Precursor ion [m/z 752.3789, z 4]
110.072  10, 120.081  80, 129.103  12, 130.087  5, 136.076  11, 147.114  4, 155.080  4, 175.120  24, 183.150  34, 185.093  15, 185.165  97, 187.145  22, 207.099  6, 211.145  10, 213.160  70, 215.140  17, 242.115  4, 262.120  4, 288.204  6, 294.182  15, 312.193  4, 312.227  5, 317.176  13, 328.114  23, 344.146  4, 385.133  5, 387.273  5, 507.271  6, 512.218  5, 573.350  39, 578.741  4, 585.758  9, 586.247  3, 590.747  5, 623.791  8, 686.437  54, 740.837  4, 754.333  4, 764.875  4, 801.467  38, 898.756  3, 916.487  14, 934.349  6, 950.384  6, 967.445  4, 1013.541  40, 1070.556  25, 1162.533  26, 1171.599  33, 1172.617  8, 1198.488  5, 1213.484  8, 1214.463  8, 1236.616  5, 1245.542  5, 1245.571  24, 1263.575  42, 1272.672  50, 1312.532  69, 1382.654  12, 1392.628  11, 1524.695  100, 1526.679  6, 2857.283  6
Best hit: VLVGGMHHESDTFNPITTGPDDIWVLR - 99%
Mods: none; Molecular formula: C134H204N36O41S; Error: +5.3 ppm; Intensity explained: 78%; Residues the ladder does not order: V1-L2, G4-D11, F13-N14, P15-I16
Peak assignments:
110.072  10 = H immonium, 120.081  80 = F immonium, 129.103  12 = unassigned, 130.087  5 = unassigned, 136.076  11 = unassigned, 147.114  4 = unassigned, 155.080  4 = int GP, 175.120  24 = y1, 183.150  34 = int PI-CO, 185.093  15 = unassigned, 185.165  97 = a2, 187.145  22 = int IT-CO, 207.099  6 = unassigned, 211.145  10 = int PI, 213.160  70 = b2, 215.140  17 = int IT, 242.115  4 = unassigned, 262.120  4 = int FN, 288.204  6 = y2, 294.182  15 = int PIT-H2O, 312.193  4 = int PIT, 312.227  5 = b3, 317.176  13 = unassigned, 328.114  23 = int PDD, 344.146  4 = int DDI, 385.133  5 = unassigned, 387.273  5 = y3, 507.271  6 = y8++, 512.218  5 = unassigned, 573.350  39 = y4, 578.741  4 = unassigned, 585.758  9 = unassigned, 586.247  3 = unassigned, 590.747  5 = unassigned, 623.791  8 = unassigned, 686.437  54 = y5, 740.837  4 = unassigned, 754.333  4 = b14-NH3++, 764.875  4 = unassigned, 801.467  38 = y6, 898.756  3 = unassigned, 916.487  14 = y7, 934.349  6 = unassigned, 950.384  6 = unassigned, 967.445  4 = unassigned, 1013.541  40 = y8, 1070.556  25 = y9, 1162.533  26 = b11, 1171.599  33 = y10, 1172.617  8 = unassigned, 1198.488  5 = unassigned, 1213.484  8 = unassigned, 1214.463  8 = unassigned, 1236.616  5 = unassigned, 1245.542  5 = unassigned, 1245.571  24 = b12-H2O, 1263.575  42 = b12, 1272.672  50 = y11, 1312.532  69 = unassigned, 1382.654  12 = unassigned, 1392.628  11 = b13-H2O, 1524.695  100 = b14, 1526.679  6 = unassigned, 2857.283  6 = unassigned

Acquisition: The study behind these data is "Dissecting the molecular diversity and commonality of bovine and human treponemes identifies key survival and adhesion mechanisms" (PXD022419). Conditions of this sample: material: cell pellet. Cleavage enzyme: trypsin. MS instrument: Q Exactive.